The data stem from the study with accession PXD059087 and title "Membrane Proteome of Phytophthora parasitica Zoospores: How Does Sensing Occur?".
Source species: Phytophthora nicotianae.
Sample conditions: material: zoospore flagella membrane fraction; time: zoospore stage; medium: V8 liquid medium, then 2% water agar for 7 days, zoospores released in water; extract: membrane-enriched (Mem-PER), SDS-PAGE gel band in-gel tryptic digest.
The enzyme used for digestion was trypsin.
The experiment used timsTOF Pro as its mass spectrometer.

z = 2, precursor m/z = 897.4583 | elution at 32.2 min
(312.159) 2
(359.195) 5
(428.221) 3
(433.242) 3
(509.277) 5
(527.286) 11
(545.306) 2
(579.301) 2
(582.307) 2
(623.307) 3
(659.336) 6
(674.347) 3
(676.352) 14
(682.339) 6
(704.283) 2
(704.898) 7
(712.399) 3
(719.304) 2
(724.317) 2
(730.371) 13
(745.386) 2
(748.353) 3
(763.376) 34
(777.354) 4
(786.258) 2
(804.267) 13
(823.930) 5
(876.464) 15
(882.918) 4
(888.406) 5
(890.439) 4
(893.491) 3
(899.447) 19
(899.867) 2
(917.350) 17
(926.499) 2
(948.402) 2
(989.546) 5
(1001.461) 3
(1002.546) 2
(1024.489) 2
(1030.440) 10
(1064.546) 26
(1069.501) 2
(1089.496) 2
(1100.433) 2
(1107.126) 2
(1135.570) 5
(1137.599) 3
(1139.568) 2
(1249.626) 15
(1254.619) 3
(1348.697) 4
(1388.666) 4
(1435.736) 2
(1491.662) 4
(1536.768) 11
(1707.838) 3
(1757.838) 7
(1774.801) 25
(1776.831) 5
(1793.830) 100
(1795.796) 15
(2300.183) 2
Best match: SAVTSVNAPVWTFTADK
Reliability: secure, 99%
Molecular formula: C81H124N20O26
Calculated monoisotopic mass: 1792.8996 Da
Explained intensity: 22%
Ions assigned: 682.339 [y6], 1064.546 [y9], 1135.570 [y10], 1249.626 [y11], 1348.697 [y12], 1435.736 [y13], 1536.768 [y14], 359.195 [b4], 659.336 [b7], 730.371 [b8], 926.499 [b10], 428.221 [b5-18], 527.286 [b6-18]